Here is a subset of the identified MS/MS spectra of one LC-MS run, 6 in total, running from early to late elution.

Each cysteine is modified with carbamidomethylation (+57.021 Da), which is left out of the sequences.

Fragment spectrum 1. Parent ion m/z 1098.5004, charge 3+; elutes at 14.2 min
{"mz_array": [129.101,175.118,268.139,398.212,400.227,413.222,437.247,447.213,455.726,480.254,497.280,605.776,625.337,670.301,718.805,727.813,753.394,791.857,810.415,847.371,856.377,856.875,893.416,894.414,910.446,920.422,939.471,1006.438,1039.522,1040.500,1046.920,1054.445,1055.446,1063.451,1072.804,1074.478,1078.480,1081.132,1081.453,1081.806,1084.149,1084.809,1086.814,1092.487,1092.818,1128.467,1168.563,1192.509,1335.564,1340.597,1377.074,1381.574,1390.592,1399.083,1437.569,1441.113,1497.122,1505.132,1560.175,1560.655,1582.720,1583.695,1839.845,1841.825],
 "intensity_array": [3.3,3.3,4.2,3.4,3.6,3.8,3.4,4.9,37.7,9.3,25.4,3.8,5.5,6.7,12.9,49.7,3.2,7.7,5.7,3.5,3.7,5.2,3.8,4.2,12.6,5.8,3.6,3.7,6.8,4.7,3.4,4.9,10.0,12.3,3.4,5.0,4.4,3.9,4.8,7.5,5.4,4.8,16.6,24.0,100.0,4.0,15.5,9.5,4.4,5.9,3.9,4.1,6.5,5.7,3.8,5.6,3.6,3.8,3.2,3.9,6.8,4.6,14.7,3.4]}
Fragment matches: {"175.118": "y1+ +R", "400.227": "y3+ +PQ", "497.280": "y4+ +P", "625.337": "y5+ +Q", "753.394": "y6+ +Q", "810.415": "y7+ +G", "1039.522": "y9+ +TQ", "1168.563": "y10+ +E", "1340.597": "y12+ +GD", "1839.845": "y16+", "920.422": "y16++", "1192.509": "y21++", "1441.113": "y25++", "413.222": "b3+ +QRQ", "398.212": "b6++ +PRE", "910.446": "b7+ +D", "455.726": "b7++", "605.776": "b10++ +GNE", "670.301": "b11++ +E", "727.813": "b12++ +D", "1582.720": "b13+ +K", "791.857": "b13++", "856.377": "b14++ +E", "1063.451": "b18++", "1399.083": "b24++", "1560.175": "b27++ +PPQ", "480.254": "y4-NH3+", "268.139": "b2-NH3+", "893.416": "b7-NH3+", "447.213": "b7-NH3++", "718.805": "b12-H2O++", "847.371": "b14-H2O++", "1054.445": "b18-H2O++", "1390.592": "b24-NH3++", "1092.487": "precursor-H2O+++", "1092.818": "precursor-NH3+++", "856.875": "b14++ isotope", "894.414": "b7-NH3+ isotope"}
Proposed sequence: QRQPREDGNEEDKENQGDETQGQQPPQR
Probability: 99%
PTMs: none | Chemical formula: C129H205N47O55 | Calculated monoisotopic mass: 3292.4689 Da | Mass error: +3.2 ppm | Measured neutral mass: 3292.479 Da

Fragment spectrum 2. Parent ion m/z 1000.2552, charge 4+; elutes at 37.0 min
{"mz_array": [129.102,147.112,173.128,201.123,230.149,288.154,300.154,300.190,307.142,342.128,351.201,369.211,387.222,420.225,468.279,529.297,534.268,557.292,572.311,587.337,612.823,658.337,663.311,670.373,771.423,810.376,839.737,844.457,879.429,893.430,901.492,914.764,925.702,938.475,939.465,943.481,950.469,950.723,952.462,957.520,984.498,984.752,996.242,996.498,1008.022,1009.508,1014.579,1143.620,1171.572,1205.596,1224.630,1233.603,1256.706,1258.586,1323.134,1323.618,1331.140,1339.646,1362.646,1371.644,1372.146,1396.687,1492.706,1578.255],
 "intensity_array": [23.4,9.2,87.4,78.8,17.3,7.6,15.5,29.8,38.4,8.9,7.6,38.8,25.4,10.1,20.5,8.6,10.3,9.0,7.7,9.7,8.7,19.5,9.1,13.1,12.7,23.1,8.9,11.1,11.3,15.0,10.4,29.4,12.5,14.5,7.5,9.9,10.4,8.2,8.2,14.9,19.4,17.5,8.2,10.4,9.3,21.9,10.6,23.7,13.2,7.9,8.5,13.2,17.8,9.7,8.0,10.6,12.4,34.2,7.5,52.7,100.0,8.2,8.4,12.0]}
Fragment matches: {"147.112": "y1+ +K", "307.142": "y2+ +C", "420.225": "y3+ +L", "534.268": "y4+ +N", "663.311": "y5+ +E", "810.376": "y6+ +F", "938.475": "y7+ +K", "1009.508": "y8+ +A", "1224.630": "y10+ +SK", "612.823": "y10++", "879.429": "y14++", "943.481": "y15++ +K", "1258.586": "y20++", "1371.644": "y22++ +PE", "914.764": "y22+++", "952.462": "y23+++ +L", "1492.706": "y24++ +E", "1171.572": "y29+++", "1233.603": "y31+++ +SV", "201.123": "b2+ +SL", "300.190": "b3+ +V", "387.222": "b4+ +S", "587.337": "b6+ +VT", "901.492": "b9+ +KEG", "1014.579": "b10+ +L", "1143.620": "b11+ +E", "572.311": "b11++", "1256.706": "b12+ +L", "129.102": "y1-H2O+", "1339.646": "y22-CH4SO++", "1362.646": "y22-H2O++", "369.211": "b4-H2O+", "468.279": "b5-H2O+", "173.128": "a2+", "230.149": "internal TK", "288.154": "internal SVT", "300.154": "internal EGL", "342.128": "internal PED", "1372.146": "y22++ isotope"}
Proposed sequence: SLVSVTKEGLELPEDEEEKKKM[+15.9949]EESKAKFENLCK
Probability: 99%
PTMs: oxidation on M22 | Chemical formula: C171H285N43O62S2 | Calculated monoisotopic mass: 3996.9912 Da | Mass error: +0.1 ppm | Measured neutral mass: 3996.992 Da

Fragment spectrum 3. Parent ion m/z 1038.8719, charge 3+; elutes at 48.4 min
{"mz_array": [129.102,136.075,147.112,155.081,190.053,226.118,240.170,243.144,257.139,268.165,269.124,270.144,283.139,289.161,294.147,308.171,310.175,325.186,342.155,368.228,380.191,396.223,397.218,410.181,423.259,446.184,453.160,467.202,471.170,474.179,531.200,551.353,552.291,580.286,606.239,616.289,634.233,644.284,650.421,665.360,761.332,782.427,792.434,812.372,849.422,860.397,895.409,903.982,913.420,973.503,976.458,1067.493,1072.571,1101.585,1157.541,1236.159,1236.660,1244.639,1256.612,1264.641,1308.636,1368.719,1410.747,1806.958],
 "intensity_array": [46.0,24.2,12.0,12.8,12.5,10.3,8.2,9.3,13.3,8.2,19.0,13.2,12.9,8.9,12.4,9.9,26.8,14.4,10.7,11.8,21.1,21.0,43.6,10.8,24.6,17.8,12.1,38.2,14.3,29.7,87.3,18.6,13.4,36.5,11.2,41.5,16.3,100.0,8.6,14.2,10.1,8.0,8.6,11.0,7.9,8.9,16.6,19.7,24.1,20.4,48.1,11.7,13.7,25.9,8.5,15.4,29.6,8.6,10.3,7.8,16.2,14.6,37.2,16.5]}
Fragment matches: {"147.112": "y1+ +K", "310.175": "y2+ +Y", "423.259": "y3+ +L", "551.353": "y4+ +K", "650.421": "y5+ +V", "1410.747": "y11+", "1806.958": "y15+", "903.982": "y15++", "1101.585": "y20++", "1236.159": "y23++ +PAT", "190.053": "b1+ +[+42.0106]-M[+15.9949]", "474.179": "b3+ +FH", "531.200": "b4+ +G", "644.284": "b5+ +I", "812.372": "b7+ +PA", "913.420": "b8+ +T", "1067.493": "b10+ +PG", "1308.636": "b13+ +IGA", "129.102": "y1-H2O+", "410.181": "b3-CH4SO+", "467.202": "b4-CH4SO+", "580.286": "b5-CH4SO+", "849.422": "b8-CH4SO+", "895.409": "b8-H2O+", "1244.639": "b13-CH4SO+", "446.184": "a3+", "616.289": "a5+", "155.081": "internal PG", "226.118": "internal GAP", "243.144": "internal NK", "268.165": "internal GIP", "269.124": "internal PGN", "270.144": "internal PAT", "283.139": "internal GAPG", "308.171": "internal HGI", "325.186": "internal PGIG", "342.155": "internal FHG", "396.223": "internal PGIGA", "397.218": "internal PGNK", "761.332": "internal PELYEE", "136.075": "immonium Y", "1236.660": "y23++ isotope"}
Proposed sequence: [+42.0106]-M[+15.9949]FHGIPATPGIGAPGNKPELYEEVKLYK
Probability: 99%
PTMs: acetylation on the N-terminus and oxidation on M1 | Chemical formula: C144H220N34O41S | Calculated monoisotopic mass: 3113.5896 Da | Mass error: +1.4 ppm | Measured neutral mass: 3113.594 Da

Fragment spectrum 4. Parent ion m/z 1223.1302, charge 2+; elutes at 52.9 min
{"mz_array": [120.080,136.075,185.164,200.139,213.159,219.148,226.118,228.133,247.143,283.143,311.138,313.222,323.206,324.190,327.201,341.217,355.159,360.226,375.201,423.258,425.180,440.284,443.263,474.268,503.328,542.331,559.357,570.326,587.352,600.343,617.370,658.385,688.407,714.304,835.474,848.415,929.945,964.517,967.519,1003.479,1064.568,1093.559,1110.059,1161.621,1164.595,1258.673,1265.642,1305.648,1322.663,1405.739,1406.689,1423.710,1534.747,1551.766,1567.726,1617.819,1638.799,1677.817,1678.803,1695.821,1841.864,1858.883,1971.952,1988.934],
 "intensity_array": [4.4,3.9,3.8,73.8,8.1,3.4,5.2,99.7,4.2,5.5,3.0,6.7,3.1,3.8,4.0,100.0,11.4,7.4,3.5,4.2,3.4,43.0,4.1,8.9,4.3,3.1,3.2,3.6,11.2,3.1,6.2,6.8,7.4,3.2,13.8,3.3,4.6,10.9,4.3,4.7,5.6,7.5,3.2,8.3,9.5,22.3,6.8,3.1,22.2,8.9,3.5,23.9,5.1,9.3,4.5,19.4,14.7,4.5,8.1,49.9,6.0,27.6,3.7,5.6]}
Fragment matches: {"503.328": "y4+", "617.370": "y5+ +N", "688.407": "y6+ +A", "835.474": "y7+ +F", "964.517": "y8+ +E", "1093.559": "y9+ +E", "1164.595": "y10+ +A", "1265.642": "y11+ +T", "1322.663": "y12+ +G", "1423.710": "y13+ +T", "1551.766": "y14+ +Q", "1638.799": "y15+ +S", "1695.821": "y16+ +G", "848.415": "y16++", "1858.883": "y17+ +Y", "929.945": "y17++", "1003.479": "y18++ +F", "228.133": "b2+ +NI", "341.217": "b3+ +I", "440.284": "b4+ +V", "587.352": "b5+ +F", "600.343": "y5-NH3+", "1305.648": "y12-NH3+", "1406.689": "y13-NH3+", "1534.747": "y14-NH3+", "1677.817": "y16-H2O+", "1678.803": "y16-NH3+", "1841.864": "y17-NH3+", "1988.934": "y18-NH3+", "323.206": "b3-H2O+", "324.190": "b3-NH3+", "423.258": "b4-NH3+", "570.326": "b5-NH3+", "200.139": "a2+", "313.222": "a3+", "559.357": "a5+", "185.164": "internal IV-CO", "213.159": "internal IV", "219.148": "internal VF-CO", "247.143": "internal VF", "283.143": "internal FY-CO", "311.138": "internal FY", "360.226": "internal IVF", "120.080": "immonium F", "136.075": "immonium Y"}
Proposed sequence: NIIVFYGSQTGTAEEFANRLSK
Probability: 99%
PTMs: none | Chemical formula: C109H169N29O35 | Calculated monoisotopic mass: 2444.2336 Da | Mass error: +5.0 ppm | Measured neutral mass: 2444.246 Da

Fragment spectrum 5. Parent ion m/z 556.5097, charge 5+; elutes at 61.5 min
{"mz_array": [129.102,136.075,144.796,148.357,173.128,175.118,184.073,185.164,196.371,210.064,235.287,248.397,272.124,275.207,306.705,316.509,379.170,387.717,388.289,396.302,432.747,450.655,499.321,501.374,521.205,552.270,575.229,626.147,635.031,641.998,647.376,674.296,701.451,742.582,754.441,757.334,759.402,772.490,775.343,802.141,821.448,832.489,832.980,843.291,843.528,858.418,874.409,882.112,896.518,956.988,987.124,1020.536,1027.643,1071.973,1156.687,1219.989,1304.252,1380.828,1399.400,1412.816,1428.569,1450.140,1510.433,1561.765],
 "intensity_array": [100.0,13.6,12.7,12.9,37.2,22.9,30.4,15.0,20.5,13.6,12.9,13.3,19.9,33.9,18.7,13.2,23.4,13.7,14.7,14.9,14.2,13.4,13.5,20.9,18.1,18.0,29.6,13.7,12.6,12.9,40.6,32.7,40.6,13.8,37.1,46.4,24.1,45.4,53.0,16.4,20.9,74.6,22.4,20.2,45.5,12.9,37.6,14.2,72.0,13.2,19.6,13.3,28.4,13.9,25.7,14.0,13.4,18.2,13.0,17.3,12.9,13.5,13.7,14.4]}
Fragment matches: {"275.207": "y2+ +KK", "388.289": "y3+ +L", "501.374": "y4+ +L", "701.451": "y6+ +AE", "772.490": "y7+ +A", "843.528": "y8+ +A", "1027.643": "y10+ +AL", "1156.687": "y11+ +E", "647.376": "y12++ +H", "754.441": "y14++ +TL", "832.489": "y16++ +GV", "896.518": "y18++ +GA", "575.229": "b5+", "674.296": "b6+ +V", "775.343": "b7+ +T", "874.409": "b8+ +V", "129.102": "y1-H2O+", "306.705": "y5-H2O++", "757.334": "b7-H2O+", "379.170": "b7-H2O++", "272.124": "internal AAE"}
Proposed sequence: SKDDQ[+0.9840]VTVIGAGVTLHEALAAAELLKK
Probability: 99%
PTMs: deamidation on Q5 | Chemical formula: C122H208N32O41 | Calculated monoisotopic mass: 2777.5175 Da | Mass error: -1.9 ppm | Measured neutral mass: 2777.512 Da

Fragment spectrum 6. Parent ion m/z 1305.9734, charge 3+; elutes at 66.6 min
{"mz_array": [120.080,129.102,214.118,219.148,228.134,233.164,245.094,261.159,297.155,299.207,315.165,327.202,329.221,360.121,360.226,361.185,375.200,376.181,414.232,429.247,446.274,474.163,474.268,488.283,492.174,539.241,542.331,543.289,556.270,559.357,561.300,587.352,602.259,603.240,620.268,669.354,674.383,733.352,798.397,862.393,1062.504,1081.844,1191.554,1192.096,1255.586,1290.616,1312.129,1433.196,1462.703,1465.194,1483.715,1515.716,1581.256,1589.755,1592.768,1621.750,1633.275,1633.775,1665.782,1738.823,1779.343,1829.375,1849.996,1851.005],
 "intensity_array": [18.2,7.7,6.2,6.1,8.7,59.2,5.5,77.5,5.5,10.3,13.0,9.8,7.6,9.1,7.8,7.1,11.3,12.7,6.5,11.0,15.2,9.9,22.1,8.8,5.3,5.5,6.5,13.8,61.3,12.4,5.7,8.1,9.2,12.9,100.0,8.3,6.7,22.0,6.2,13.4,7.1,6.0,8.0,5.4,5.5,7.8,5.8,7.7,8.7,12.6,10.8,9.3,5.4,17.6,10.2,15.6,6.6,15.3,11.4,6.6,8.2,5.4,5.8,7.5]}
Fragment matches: {"376.181": "y3+ +DNK", "620.268": "y5+ +PM[+15.9949]", "733.352": "y6+ +L", "862.393": "y7+ +E", "1062.504": "y9+ +SI", "1191.554": "y10+ +E", "1290.616": "y11+ +V", "1465.194": "y25++", "1515.716": "y26++ +T", "1621.750": "y28++ +PD", "261.159": "b2+ +IF", "360.226": "b3+ +V", "474.268": "b5+ +GG", "587.352": "b6+ +L", "674.383": "b7+ +S", "129.102": "y1-H2O+", "556.270": "y5-CH4SO+", "602.259": "y5-H2O+", "603.240": "y5-NH3+", "669.354": "y6-CH4SO+", "798.397": "y7-CH4SO+", "1433.196": "y25-CH4SO++", "1483.715": "y26-CH4SO++", "1589.755": "y28-CH4SO++", "1462.703": "b27-NH3++", "233.164": "a2+", "446.274": "a5+", "559.357": "a6+", "214.118": "internal VGG", "228.134": "internal GGL", "245.094": "internal PM[+15.9949]", "315.165": "internal GGLS", "327.202": "internal VGGL", "360.121": "internal PM[+15.9949]D", "361.185": "internal FVGG", "474.163": "internal PM[+15.9949]DN", "120.080": "immonium F"}
Proposed sequence: IFVGGLSPDTPEEKIREYFGGFGEVESIELPM[+15.9949]DNK
Probability: 90%
PTMs: oxidation on M32 | Chemical formula: C176H267N41O58S | Calculated monoisotopic mass: 3914.8924 Da | Mass error: +1.5 ppm | Measured neutral mass: 3914.898 Da

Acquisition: The sample analysed here came from Homo sapiens. Digest: trypsin. Fragmentation: HCD.